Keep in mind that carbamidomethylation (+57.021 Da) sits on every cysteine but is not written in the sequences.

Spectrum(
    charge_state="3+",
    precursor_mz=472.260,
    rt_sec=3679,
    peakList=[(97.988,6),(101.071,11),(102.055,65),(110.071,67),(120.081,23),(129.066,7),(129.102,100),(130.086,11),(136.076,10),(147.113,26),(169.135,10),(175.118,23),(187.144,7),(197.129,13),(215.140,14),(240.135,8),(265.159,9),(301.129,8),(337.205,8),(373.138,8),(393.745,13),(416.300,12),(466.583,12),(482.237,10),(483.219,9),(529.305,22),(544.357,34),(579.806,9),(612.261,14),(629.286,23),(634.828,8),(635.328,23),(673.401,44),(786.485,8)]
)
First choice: KQNEELEQIRK
Assignment confidence: 99%
PTMs: none; Calculated mass: 1413.7576 Da; Matched intensity: 71%; From protein: Troponin T (mup-2, Q27371); Protein positions: 345-355; Species: Caenorhabditis elegans; Order not fixed by the main ion series: K1-Q2, N3-E5, I9-R10
Identified fragments: y1 at 147.113, y3 at 416.300, y4 at 544.357, y5 at 673.401, y5^2 at 337.205, y6 at 786.485, y6^2 at 393.745, y9^2 at 579.806, b5 at 629.286, b10^2 at 634.828, y1-18 at 129.102, y1-17 at 130.086, y10-17^2 at 635.328, b2-17 at 240.135, b2-18^2 at 120.081, b4-18 at 482.237, b4-17 at 483.219, b5-17 at 612.261, prec-17^3 at 466.583, int. NEE at 373.138, imm Q at 101.071, imm E at 102.055

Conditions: Species of origin: Caenorhabditis elegans. Experimental condition: material: whole animals, neuronal proteins labelled by TurboID; genotype: pkc-1(nj3) loss of function; pan-neuronal TurboID; time: young adult; extract: streptavidin-enriched proteins, total peptides. Digest: trypsin. Mass spectrometer: Q Exactive HF. Fragmentation method: HCD.